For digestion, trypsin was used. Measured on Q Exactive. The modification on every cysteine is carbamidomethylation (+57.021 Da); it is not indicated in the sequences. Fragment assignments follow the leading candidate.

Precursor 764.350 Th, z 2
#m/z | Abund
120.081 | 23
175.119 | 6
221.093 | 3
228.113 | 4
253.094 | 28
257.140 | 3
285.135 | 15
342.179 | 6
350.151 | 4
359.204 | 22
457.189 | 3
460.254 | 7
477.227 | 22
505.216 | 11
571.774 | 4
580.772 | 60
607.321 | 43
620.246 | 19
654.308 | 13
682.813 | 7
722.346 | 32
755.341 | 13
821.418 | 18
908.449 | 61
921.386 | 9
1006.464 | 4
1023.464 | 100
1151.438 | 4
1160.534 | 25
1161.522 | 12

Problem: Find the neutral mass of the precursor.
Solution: In daltons, 1526.685, from (m/z − 1.00728) × 2.

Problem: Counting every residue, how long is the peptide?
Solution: It contains 13 residues.

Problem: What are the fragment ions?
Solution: Imm-F = 120.081, y1 = 175.119, b2 = 221.093, int HD = 253.094, int FH-CO = 257.140, int FH = 285.135, y3-NH3 = 342.179, b3-H2O = 350.151, y3 = 359.204, y4 = 460.254, a4 = 477.227, b4 = 505.216, y10-H2O++ = 571.774, y10++ = 580.772, y5 = 607.321, b5 = 620.246, y11++ = 654.308, y12++ = 682.813, y6 = 722.346, p-H2O++ = 755.341, y7 = 821.418, y8 = 908.449, b8 = 921.386, y9-NH3 = 1006.464, y9 = 1023.464, y10 = 1160.534

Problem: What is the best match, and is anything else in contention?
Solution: YGFHDSVDFTPSR
Match confidence: 99%

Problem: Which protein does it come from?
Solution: Cyclic beta 1-2 glucan synthetase (BruAb1_0108, Q57FR0), residues 1461 to 1473.